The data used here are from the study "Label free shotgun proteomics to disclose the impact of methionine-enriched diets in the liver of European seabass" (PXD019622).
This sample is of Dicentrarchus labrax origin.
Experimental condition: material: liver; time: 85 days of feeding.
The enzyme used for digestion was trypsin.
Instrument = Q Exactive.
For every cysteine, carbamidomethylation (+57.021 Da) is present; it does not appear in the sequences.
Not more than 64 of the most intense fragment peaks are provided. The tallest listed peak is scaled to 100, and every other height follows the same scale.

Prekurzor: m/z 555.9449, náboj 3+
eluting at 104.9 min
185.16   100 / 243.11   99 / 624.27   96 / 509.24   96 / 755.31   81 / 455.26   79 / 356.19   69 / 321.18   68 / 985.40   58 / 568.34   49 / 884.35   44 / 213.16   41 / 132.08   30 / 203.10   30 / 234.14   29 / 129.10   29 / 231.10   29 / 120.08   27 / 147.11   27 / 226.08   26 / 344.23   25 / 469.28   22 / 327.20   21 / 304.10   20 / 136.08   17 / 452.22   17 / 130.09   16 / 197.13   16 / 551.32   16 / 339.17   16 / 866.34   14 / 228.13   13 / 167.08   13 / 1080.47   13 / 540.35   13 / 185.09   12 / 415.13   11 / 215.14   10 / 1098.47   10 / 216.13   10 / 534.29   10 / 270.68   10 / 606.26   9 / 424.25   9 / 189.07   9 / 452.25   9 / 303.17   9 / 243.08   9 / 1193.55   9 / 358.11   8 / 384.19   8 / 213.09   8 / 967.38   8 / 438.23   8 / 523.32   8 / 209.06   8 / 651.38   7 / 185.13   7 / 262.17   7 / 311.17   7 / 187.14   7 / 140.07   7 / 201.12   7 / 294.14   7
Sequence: VINQILTEMDGMSSK (0.99)
Modified residues: none
Explained intensity: 81%
Backbone bonds with an ion: 13 of 14
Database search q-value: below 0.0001
Source protein: Transitional endoplasmic reticulum ATPase (vcp, A0A8C4HW56)
Residues: 613-627
Taxon: Dicentrarchus labrax
Measured neutral mass: 1664.813 Da
Peak assignments: 129.10 (y1-H2O) | 130.09 (y1-NH3) | 147.11 (y1) | 185.16 (a2) | 187.14 (internal LT-CO) | 189.07 (internal GM) | 197.13 (internal LT-H2O) | 203.10 (internal TE-CO) | 213.09 (internal TE-H2O) | 213.16 (b2) | 215.14 (internal LT) | 216.13 (y2-H2O) | 228.13 (internal IN) | 231.10 (internal TE) | 234.14 (y2) | 243.11 (internal NQ) | 303.17 (y3-H2O) | 304.10 (internal MDG) | 321.18 (y3) | 327.20 (b3) | 356.19 (internal INQ) | 438.23 (b4-NH3) | 452.22 (y4) | 455.26 (b4) | 469.28 (internal INQI) | 509.24 (y5) | 540.35 (a5) | 551.32 (b5-NH3) | 568.34 (b5) | 606.26 (y6-H2O) | 624.27 (y6) | 755.31 (y7) | 866.34 (y8-H2O) | 884.35 (y8) | 967.38 (y9-H2O) | 985.40 (y9) | 1080.47 (y10-H2O) | 1098.47 (y10) | 1193.55 (y11-H2O)